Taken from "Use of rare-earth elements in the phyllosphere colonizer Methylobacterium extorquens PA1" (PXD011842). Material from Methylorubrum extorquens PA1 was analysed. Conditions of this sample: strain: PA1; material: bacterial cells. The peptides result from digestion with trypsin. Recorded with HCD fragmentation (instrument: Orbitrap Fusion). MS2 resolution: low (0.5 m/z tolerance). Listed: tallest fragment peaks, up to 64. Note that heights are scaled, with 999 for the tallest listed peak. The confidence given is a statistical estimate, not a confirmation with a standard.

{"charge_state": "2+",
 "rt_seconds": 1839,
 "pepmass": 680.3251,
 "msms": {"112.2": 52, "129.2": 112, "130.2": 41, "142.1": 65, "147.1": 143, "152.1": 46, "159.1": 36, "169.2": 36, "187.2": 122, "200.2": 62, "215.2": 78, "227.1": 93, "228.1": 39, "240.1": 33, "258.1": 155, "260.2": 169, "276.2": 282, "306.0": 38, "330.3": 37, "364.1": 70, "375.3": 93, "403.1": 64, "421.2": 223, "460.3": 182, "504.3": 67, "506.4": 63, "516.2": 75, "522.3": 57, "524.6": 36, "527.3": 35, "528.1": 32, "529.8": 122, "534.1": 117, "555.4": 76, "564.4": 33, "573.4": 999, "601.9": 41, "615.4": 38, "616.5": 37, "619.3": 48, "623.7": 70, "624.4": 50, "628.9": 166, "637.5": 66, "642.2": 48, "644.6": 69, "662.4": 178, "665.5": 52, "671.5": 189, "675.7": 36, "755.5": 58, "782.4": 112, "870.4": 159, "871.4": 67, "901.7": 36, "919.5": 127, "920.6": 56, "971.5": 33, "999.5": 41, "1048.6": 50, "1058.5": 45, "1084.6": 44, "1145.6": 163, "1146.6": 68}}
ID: LTPEHYDLDEK (0.99)
PTMs: none
Molecular formula: C60H90N14O22
Calculated monoisotopic mass: 1358.6354 Da
Explained intensity: 49%
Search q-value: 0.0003
Source protein: Protein translocase subunit SecA (secA, B7KUB4)
Protein positions: 246-256
Residues the ladder does not order: L1-T2, L8-D9
Fragment matches:
y1-H2O: 129.2
y1: 147.1
a2: 187.2
b2: 215.2
y2-H2O: 258.1
y2: 276.2
y7²⁺: 460.3
y4: 504.3
y9²⁺: 573.4
y5: 619.3
p-H2O²⁺: 671.5
y6: 782.4
y7: 919.5
y7 iso1: 920.6
y8: 1048.6
b9: 1084.6
y9: 1145.6
y9 iso1: 1146.6